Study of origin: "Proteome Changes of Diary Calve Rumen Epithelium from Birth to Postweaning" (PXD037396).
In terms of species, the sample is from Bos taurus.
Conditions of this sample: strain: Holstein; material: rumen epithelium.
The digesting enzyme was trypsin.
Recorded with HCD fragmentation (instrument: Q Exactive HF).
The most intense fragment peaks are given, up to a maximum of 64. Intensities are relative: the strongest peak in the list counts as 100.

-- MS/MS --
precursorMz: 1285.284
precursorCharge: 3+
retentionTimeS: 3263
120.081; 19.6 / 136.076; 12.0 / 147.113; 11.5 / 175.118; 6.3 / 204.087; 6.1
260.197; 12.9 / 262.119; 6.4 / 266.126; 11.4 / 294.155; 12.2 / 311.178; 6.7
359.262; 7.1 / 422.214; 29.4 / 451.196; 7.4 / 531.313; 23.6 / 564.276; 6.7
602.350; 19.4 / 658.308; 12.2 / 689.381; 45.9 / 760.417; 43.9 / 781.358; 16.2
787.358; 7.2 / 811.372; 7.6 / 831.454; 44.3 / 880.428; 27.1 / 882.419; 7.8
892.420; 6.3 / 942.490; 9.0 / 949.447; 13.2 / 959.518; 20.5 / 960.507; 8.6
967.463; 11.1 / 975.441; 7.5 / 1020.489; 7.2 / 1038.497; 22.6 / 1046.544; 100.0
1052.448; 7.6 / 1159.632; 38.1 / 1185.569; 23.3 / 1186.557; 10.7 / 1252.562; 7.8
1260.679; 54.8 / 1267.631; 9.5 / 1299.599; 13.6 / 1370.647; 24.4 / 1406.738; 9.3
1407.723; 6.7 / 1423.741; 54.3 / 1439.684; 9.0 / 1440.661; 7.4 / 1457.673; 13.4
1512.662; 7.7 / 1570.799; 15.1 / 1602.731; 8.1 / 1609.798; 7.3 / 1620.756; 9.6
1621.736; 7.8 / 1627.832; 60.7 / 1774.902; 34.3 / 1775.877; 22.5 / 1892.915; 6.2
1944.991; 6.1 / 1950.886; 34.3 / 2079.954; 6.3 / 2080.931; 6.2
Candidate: GVHQPFDVSAFNASYSDSGLFGFYTISQAASAGDVIK (prob. 0.99)
Mods: none
Calculated monoisotopic mass: 3852.8271 Da
Matched intensity: 79%
Cleavages seen: 28 of 36
Precursor neutral mass: 3852.830 Da
Ion assignments: 147.113: y1 | 260.197: y2 | 359.262: y3 | 531.313: y5 | 602.350: y6 | 689.381: y7 | 760.417: y8 | 831.454: y9 | 959.518: y10 | 1046.544: y11 | 1159.632: y12 | 1260.679: y13 | 1423.741: y14 | 1570.799: y15 | 1627.832: y16 | 1774.902: y17 | 1944.991: y19 | 294.155: b3 | 422.214: b4 | 781.358: b7 | 880.428: b8 | 967.463: b9 | 1038.497: b10 | 1185.569: b11 | 1299.599: b12 | 1370.647: b13 | 1457.673: b14 | 1620.756: b15 | 2079.954: b20 | 942.490: y10-17 | 949.447: b9-18 | 1020.489: b10-18 | 1439.684: b14-18 | 1440.661: b14-17 | 1602.731: b15-18 | 262.119: internal FN | 266.126: internal HQ | 120.081: Imm-F | 136.076: Imm-Y